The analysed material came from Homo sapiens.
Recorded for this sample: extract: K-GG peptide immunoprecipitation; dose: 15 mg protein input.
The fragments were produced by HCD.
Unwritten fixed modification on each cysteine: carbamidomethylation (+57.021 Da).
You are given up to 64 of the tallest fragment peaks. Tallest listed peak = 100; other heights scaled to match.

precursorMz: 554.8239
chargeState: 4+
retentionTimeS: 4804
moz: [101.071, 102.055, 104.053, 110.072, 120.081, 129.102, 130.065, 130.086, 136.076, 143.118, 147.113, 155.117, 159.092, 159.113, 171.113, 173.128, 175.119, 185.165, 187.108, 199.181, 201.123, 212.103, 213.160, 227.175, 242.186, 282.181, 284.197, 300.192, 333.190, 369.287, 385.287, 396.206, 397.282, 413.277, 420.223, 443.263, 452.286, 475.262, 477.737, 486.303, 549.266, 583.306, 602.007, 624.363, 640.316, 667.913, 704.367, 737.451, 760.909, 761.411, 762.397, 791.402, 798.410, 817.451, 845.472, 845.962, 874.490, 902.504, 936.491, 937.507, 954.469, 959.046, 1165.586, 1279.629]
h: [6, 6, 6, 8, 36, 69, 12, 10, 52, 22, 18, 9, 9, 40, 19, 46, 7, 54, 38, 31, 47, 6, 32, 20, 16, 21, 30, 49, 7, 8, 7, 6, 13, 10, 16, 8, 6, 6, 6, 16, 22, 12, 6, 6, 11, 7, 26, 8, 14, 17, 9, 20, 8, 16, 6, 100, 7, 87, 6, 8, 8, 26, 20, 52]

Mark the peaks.
791.402: y6
396.206: y6++
954.469: y7
477.737: y7++
1279.629: y10
640.316: y10++
704.367: y11++
760.909: y12++
817.451: y13++
845.962: y14++
902.504: y15++
602.007: y15+++
959.046: y16++
201.123: b2
300.192: b3
413.277: b4
282.181: b3-H2O
173.128: a2
143.118: internal LG-CO
159.113: internal SV-CO
171.113: internal LG
185.165: internal VI-CO
187.108: internal SV
199.181: internal IL-CO
213.160: internal VI
227.175: internal IL
242.186: internal LK
284.197: internal ILG
397.282: internal ILGL
102.055: Imm-E
136.076: Imm-Y
159.092: Imm-W
761.411: y12++ M+1

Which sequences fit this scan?
1. LSVILGLLKPDLYKESWKN (very high, 99%)

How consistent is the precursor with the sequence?
m/z calculated: 554.8227. Resulting error: +2.2 ppm.